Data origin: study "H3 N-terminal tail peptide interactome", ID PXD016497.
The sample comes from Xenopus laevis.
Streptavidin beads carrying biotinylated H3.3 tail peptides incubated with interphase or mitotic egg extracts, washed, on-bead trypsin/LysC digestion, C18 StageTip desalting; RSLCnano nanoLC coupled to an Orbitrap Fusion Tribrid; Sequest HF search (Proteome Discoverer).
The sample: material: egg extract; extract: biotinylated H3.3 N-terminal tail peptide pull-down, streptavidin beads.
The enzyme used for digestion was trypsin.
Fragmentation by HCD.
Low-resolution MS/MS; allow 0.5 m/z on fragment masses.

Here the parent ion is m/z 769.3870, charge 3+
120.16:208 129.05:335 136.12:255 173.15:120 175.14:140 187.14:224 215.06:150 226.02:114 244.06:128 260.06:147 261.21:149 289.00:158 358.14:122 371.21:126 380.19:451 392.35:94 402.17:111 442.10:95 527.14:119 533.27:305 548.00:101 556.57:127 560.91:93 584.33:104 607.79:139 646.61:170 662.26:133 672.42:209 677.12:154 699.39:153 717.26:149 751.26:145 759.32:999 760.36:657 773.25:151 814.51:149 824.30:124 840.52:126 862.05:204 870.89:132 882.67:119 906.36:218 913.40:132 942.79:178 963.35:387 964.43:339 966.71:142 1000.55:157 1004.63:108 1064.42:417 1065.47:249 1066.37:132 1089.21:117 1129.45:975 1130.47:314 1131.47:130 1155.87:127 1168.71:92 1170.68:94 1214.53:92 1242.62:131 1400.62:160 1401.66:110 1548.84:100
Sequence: DAGLSVRDVSEITGFPEMLGGR
Estimated probability: 0.99
Modifications: none; Intensity explained: 52%; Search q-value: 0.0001; Neutral mass: 2305.139 Da; Order taken from the database: D1-A2, L4-V6, D8-V9, S10-E11
Labelled peaks: 759.32 [y(7)], 1129.45 [b(11)], 380.19 [y(7)++], 1064.42 [y(10)], 963.35 [y(9)], 1130.47 [b(11) 13C], 533.27 [y(5)], 1065.47 [y(10) 13C], 187.14 [b(2)], 906.36 [y(8)], 672.42 [b(13)++], 1400.62 [b(14)], 289.00 [y(3)], 1000.55 [b(19)-H2O++ or b(10)], 699.39 [b(7)], 215.06 [y(2)-NH3], 175.14 [y(1)], 662.26 [y(6)], 913.40 [b(9)], 1242.62 [b(12)], 244.06 [b(3)], 882.67 [y(16)++], 226.02 [b(3)-H2O], 402.17 [y(4)], 1401.66 [b(14) 13C]